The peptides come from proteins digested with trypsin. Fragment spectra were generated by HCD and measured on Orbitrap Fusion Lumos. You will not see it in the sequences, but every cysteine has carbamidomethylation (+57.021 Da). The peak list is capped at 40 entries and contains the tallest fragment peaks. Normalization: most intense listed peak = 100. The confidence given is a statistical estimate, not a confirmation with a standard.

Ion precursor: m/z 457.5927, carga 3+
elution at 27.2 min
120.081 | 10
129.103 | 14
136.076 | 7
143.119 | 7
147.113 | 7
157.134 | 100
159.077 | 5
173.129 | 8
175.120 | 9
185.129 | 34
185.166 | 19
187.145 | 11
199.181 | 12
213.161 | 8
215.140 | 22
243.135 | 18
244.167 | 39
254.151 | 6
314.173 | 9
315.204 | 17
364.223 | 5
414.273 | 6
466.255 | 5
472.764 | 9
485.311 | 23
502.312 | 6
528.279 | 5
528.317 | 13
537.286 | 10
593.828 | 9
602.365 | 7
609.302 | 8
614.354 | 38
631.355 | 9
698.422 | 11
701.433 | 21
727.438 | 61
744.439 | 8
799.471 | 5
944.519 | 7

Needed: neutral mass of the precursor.
It is 1369.756 Da, since (m/z − 1.00728) × 3 gives that value.

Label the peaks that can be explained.
175.120 -> y1, 502.312 -> y4, 631.355 -> y5, 744.439 -> y6, 944.519 -> y8, 472.764 -> y8 2+, 537.286 -> y9 2+, 593.828 -> y10 2+, 185.129 -> b2, 528.279 -> y9-H2O 2+, 157.134 -> a2, 314.173 -> int IEA

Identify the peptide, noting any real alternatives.
ALIEAELEAQKR
Confidence: 99%
Alternatives: none close

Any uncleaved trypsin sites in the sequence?
1, located after K11.

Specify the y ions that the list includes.
y1, y4, y5, y6, y8, y9 and y10.

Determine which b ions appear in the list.
b2.

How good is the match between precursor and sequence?
We calculate m/z 457.5928, so the error is -0.2 ppm.